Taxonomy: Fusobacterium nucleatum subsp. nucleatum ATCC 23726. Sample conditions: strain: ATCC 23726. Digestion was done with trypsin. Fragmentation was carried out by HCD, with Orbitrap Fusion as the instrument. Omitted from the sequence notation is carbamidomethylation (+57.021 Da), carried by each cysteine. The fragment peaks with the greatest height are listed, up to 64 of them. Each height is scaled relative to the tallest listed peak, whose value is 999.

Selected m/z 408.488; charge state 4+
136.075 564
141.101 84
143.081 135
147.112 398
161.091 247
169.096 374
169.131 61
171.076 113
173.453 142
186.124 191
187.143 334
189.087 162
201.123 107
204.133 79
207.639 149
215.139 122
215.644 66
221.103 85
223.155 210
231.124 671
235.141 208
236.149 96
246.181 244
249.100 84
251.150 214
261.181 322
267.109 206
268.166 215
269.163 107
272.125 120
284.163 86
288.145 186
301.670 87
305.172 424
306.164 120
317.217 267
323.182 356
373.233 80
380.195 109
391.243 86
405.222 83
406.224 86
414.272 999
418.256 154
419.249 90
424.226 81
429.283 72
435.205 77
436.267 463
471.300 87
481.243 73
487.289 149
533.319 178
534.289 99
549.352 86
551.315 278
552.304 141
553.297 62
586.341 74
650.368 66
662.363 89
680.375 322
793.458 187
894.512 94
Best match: GKHIITSTIEHPAVK
Match confidence: 99%
Share of listed intensity explained: 44% | Cleavages seen: 11 of 14 | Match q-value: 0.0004 | Species: Fusobacterium nucleatum
Peak identities: y1 +K 147.112, y2 +V 246.181, y3 +A 317.217, y4 +P 414.272, y4++ 207.639, y6 +EH 680.375, y7 +I 793.458, y8 +T 894.512, b2 +GK 186.124, b3 +H 323.182, b4 +I 436.267, b5 +I 549.352, y6-H2O 662.363, b2-NH3 169.096, b3-H2O 305.172, b4-H2O 418.256, PAV internal 268.166, IEH internal 380.195, HPAV internal 405.222, TIEH internal 481.243